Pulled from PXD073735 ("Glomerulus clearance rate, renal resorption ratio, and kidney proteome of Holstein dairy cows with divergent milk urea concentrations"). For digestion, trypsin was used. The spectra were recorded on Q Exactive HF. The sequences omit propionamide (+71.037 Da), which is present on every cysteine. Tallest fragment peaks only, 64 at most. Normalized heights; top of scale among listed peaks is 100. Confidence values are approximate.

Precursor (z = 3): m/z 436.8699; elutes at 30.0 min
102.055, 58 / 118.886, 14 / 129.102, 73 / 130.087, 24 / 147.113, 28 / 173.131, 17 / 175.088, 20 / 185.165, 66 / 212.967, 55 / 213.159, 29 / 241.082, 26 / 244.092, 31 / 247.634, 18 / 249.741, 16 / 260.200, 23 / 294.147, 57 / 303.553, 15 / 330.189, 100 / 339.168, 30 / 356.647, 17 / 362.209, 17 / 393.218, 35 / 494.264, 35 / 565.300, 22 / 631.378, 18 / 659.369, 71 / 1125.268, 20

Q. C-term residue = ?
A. It is lysine (K).

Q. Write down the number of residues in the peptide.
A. Residues: 11.

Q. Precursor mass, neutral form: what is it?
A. The value is 1307.588 Da, the product of (m/z − 1.00728) and 3.

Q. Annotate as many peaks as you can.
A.
* 147.11 = y1+
* 294.15 = y2+
* 393.22 = y3+
* 494.26 = y4+
* 247.63 = y4++
* 565.30 = y5+
* 244.09 = b2+
* 129.10 = y1-H2O+
* 130.09 = y1-NH3+
* 339.17 = b3-H2O+
* 102.06 = a1+

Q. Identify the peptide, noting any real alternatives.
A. ENLEEEATVM[+15.9949]K, confident

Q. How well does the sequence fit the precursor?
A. The calculated m/z comes out at 436.8711, for an error of -2.8 ppm.

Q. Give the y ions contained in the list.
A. y1, y2, y3, y4 and y5.

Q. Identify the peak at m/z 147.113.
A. That's y1+ at m/z 147.113, in other words the last residue (K), charge 1+.